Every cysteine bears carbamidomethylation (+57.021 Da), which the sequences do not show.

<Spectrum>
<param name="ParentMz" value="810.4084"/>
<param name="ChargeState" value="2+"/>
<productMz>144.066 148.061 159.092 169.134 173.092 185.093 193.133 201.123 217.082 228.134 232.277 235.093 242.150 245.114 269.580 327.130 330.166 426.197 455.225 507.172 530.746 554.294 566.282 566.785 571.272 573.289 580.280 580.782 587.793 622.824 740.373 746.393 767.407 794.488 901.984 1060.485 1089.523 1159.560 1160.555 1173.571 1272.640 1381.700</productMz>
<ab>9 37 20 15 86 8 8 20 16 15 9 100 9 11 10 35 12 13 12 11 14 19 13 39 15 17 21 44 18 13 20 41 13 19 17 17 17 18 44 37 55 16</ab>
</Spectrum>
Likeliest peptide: VPNDKWFGSGALLSE, very strong, 99%
PTMs: none; Elemental formula: C74H110N18O23; Calculated monoisotopic mass: 1618.7991 Da; Precursor error: +1.9 ppm; Intensity explained: 42%; Backbone bonds with an ion: 7 of 14; Protein match: Serine protease MASP3 (3, Q8CIR9); Position in protein: 83-97; Order taken from the database: V1-D4, F7-A11
Matched peaks: 148.061 (y(1)); 235.093 (y(2)); 426.197 (b(4)); 554.294 (b(5)); 740.373 (b(6)); 1159.560 (b(11)); 580.280 (b(11)(2+)); 1272.640 (b(12)); 217.082 (y(2)-H2O); 330.166 (y(3)-H2O); 571.272 (b(11)-H2O(2+)); 169.134 (a(2)); 242.150 (int(GAL)); 327.130 (int(PND)); 455.225 (int(PNDK)); 159.092 (imm. W)

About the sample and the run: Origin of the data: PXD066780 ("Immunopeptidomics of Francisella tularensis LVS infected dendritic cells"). The workflow contained no protease digestion step. The peptides were measured on Q Exactive.